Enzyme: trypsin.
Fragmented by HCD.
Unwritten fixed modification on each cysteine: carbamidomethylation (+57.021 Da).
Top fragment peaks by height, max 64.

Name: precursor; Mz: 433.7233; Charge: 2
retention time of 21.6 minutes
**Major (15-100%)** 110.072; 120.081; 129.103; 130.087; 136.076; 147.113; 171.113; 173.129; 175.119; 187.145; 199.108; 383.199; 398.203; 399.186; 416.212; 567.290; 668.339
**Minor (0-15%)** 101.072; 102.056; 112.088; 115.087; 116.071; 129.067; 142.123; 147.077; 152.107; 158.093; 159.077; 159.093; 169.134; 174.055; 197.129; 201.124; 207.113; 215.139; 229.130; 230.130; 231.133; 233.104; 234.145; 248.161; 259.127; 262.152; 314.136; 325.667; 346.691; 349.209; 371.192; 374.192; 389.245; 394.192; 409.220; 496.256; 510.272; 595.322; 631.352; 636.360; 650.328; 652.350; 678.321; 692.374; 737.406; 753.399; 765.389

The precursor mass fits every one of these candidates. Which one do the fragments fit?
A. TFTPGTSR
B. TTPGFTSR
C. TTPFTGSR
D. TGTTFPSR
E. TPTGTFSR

Option E. Matches among the b and y ions: 4 for A, 6 for B, 5 for C, 5 for D and 9 for E.

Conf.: almost certain
Explained peaks:
* 175.119 = y1 +R
* 262.152 = y2 +S
* 409.220 = y3 +F
* 510.272 = y4 +T
* 567.290 = y5 +G
* 668.339 = y6 +T
* 765.389 = y7 +P
* 383.199 = y7 2+
* 199.108 = b2 +TP
* 158.093 = y1-NH3
* 650.328 = y6-H2O
* 325.667 = y6-H2O 2+
* 374.192 = y7-H2O 2+
* 171.113 = a2
* 159.077 = internal-TG
* 112.088 = immonium R-NH3
* 120.081 = immonium F